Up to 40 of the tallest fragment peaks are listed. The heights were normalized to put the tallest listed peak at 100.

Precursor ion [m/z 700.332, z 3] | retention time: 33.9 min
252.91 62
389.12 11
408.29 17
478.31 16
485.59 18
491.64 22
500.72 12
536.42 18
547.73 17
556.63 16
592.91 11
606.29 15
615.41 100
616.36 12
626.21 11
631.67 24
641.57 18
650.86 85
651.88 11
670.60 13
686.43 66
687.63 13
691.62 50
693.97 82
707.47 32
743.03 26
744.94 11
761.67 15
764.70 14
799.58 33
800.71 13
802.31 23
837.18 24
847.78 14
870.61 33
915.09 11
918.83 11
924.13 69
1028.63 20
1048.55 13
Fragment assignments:
mz,ion
615.41,y6+
686.43,y7+
799.58,y8+
870.61,y9+
1028.63,y11+
924.13,y18++
500.72,b8++
536.42,b9++
650.86,b12++
707.47,b13++
743.03,b14++
915.09,y18-H2O++
606.29,b11-H2O++
616.36,y6+ isotope
687.63,y7+ isotope
800.71,y8+ isotope
Proposed peptide: HDPHC(+57.02)DHTASAAIAGLAQAR
Probability: 0.90
Alternatives: none close
Modified residues: carbamidomethylation on C5; Formula: C86H135N31O29S; Bond coverage: 7 of 19; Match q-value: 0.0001; Measured neutral mass: 2097.974 Da

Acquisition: The biological source of the sample is Methylorubrum extorquens PA1. Experimental condition: strain: PA1; material: bacterial cells; setting: in planta (Arabidopsis thaliana phyllosphere). Digestion was done with trypsin. Spectra were recorded on Orbitrap Fusion using HCD fragmentation. Fragment m/z values are accurate only to about 0.5.